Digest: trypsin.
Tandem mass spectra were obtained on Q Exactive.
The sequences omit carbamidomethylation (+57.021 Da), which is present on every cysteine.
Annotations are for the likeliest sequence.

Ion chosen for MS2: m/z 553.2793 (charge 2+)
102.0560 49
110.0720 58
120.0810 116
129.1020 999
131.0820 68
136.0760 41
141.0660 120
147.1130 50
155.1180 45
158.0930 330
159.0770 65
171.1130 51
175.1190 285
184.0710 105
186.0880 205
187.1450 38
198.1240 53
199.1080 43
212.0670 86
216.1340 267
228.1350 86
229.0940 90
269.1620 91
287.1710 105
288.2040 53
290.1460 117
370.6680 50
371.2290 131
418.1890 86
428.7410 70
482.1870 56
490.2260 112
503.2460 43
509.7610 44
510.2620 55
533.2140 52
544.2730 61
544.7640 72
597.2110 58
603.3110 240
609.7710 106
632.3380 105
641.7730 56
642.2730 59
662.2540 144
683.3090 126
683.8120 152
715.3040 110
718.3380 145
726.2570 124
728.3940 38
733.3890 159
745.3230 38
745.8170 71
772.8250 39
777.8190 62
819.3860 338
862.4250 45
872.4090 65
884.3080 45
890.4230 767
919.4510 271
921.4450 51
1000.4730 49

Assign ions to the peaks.
175.12: y1, 290.15: y2, 490.23: y4, 603.31: y5, 718.34: y6, 819.39: y7, 890.42: y8, 509.76: y9++, 216.13: b2, 287.17: b3, 503.25: b5, 158.09: y1-NH3, 872.41: y8-H2O, 198.12: b2-H2O, 199.11: b2-NH3, 269.16: b3-H2O, 544.27: precursor-H2O++, 544.76: precursor-NH3++, 102.06: E immonium, 510.26: y9++ M+1

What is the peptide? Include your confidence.
1. SKATDLAEDR (0.99)

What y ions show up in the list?
y1, y2, y4, y5, y6, y7, y8 and y9.

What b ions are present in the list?
b2, b3 and b5.